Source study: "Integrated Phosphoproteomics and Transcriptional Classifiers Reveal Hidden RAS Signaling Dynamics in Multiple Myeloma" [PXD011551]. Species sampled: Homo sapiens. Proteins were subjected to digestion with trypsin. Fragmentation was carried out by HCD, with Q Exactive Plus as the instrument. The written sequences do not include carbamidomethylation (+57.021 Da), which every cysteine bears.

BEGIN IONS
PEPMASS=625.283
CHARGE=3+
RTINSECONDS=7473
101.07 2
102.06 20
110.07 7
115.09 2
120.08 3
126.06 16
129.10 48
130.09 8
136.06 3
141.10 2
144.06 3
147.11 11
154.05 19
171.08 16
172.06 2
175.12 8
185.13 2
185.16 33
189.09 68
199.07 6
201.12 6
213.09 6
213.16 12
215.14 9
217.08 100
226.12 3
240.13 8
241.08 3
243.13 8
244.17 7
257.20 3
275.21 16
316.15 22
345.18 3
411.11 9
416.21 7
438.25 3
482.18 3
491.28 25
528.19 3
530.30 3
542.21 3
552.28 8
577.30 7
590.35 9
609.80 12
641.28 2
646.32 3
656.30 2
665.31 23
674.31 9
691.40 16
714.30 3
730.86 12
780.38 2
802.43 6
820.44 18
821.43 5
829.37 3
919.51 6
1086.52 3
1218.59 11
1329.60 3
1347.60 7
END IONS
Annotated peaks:
102.06	immonium E
129.10	y1-H2O
130.09	y1-NH3
147.11	y1
185.16	internal VI-CO
189.09	a2
199.07	b2-H2O
201.12	internal TV
213.16	internal VI
215.14	internal IE-CO
217.08	b2
243.13	internal IE
257.20	y2-H2O
275.21	y2
316.15	b3
345.18	internal SEK
491.28	y4
552.28	y10-H3PO4++
590.35	y5
609.80	y11-H3PO4++
674.31	y12-H3PO4++
691.40	y6
714.30	y12-H2O++
730.86	y13-H3PO4++
802.43	y7-H2O
820.44	y7
919.51	y8
1218.59	y11-H3PO4
Best candidate: SEVIEDS[Phospho]DVETVSEKK
Reliability: 99%
Mods: phosphorylation on S7; Chemical formula: C74H125N18O36P; Monoisotopic mass: 1872.8241 Da; Explained intensity: 71%; Measured neutral mass: 1872.827 Da